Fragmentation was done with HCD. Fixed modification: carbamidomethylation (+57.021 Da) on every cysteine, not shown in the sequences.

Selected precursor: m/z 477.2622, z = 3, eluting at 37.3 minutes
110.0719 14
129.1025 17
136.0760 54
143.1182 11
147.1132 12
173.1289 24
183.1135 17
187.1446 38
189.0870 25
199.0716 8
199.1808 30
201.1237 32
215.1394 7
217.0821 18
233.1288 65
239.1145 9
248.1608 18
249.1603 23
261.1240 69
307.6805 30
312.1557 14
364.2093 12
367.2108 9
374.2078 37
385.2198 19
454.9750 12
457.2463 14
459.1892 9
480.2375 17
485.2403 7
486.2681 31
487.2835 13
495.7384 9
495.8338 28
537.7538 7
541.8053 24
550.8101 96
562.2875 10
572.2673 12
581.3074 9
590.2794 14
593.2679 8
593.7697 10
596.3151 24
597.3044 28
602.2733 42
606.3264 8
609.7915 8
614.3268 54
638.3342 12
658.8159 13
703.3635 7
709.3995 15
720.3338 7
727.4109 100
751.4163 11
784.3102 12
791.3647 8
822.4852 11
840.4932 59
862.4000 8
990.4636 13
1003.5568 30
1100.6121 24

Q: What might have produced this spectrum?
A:
#1 ISEPYIIQTHTK | 0.99

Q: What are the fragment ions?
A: 110.0719: imm. H, 129.1025: y_1-18, 136.0760: imm. Y, 147.1132: y_1, 173.1289: a_2, 183.1135: b_2-18, 189.0870: internal SE-28, 199.0716: internal SE-18, 201.1237: b_2, 217.0821: internal SE, 233.1288: internal PY-28, 239.1145: internal TH, 248.1608: y_2, 261.1240: internal PY, 312.1557: b_3-18, 364.2093: y_6^2+, 367.2108: y_3-18, 374.2078: internal PYI, 385.2198: y_3, 486.2681: y_4, 541.8053: y_9-18^2+, 550.8101: y_9^2+, 562.2875: a_5, 572.2673: b_5-18, 590.2794: b_5, 596.3151: y_5-18, 597.3044: y_5-17, 606.3264: y_10-18^2+, 614.3268: y_5, 703.3635: b_6, 709.3995: y_6-18, 727.4109: y_6, 822.4852: y_7-18, 840.4932: y_7, 1003.5568: y_8, 1100.6121: y_9

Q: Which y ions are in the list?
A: y1, y2, y3, y4, y5, y6, y7, y8 and y9.

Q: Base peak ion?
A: At m/z 727.4109 the ion is y_6, which denotes the last 6 residues (IQTHTK), charge 1+.